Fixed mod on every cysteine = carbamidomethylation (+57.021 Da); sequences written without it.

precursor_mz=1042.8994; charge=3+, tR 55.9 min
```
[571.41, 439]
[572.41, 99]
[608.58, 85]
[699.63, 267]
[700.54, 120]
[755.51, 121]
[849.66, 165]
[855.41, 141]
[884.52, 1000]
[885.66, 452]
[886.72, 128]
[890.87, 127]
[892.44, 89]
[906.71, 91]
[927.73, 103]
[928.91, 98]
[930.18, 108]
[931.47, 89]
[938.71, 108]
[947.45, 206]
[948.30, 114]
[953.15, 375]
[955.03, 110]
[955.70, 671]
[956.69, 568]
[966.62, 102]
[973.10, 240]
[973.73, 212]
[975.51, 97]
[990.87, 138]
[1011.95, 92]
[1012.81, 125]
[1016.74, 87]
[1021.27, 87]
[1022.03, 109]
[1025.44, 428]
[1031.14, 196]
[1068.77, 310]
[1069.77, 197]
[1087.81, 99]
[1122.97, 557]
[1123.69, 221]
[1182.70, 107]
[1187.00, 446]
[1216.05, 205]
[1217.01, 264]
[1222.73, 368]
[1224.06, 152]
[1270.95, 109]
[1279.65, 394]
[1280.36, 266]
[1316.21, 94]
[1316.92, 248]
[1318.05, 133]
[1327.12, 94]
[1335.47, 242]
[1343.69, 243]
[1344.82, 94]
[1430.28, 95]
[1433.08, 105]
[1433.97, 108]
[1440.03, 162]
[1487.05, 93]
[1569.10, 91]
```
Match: VGDAVQNAKAIDSAVEELTFIAGQKPVVTR
Conf.: 0.99
Modified residues: none
Monoisotopic mass: 3125.6721 Da
Error: +1.4 ppm
Bond coverage: 15 of 29
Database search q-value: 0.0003
From protein: Large ribosomal subunit protein uL5 (rplE, P12877)
Taxon: Bacillus subtilis
Observed mass: 3125.676 Da
Residues the ladder does not order: V1-V5, N7-A8, A10-D12, S13-V15, G23-Q24, P26-R30
Ions assigned: y5 = 571.41; y6 = 699.63; y8 = 884.52; y9 = 955.70; y10 = 1068.77; y11²⁺ = 608.58; y12 = 1316.92; y18²⁺ = 973.10; y21²⁺ = 1122.97; y22²⁺ = 1187.00; y24²⁺ = 1279.65; y25²⁺ = 1343.69; b8 = 755.51; b12 = 1182.70; b15 = 1440.03; b16 = 1569.10; b17²⁺ = 849.66; y9-NH3 = 938.71; b20-H2O²⁺ = 1021.27; y5 13C = 572.41; y6 13C = 700.54; y8 13C = 885.66; y10 13C = 1069.77; y12 13C = 1318.05

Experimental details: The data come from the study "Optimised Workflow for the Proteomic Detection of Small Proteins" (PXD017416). Derived from Bacillus subtilis subsp. subtilis str. 168. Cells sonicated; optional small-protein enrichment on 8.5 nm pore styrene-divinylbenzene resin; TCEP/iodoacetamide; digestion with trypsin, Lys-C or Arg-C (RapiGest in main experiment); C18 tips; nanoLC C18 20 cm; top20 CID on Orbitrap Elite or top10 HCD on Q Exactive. Experimental condition: strain: 168 trp+; material: cells (intracellular proteins); extract: Arg-C digest; method: LTQ Orbitrap Elite, CID. Proteolytic enzyme: trypsin. MS2 fragmentation method: CID. Expect fragment mass errors of up to 0.5 m/z.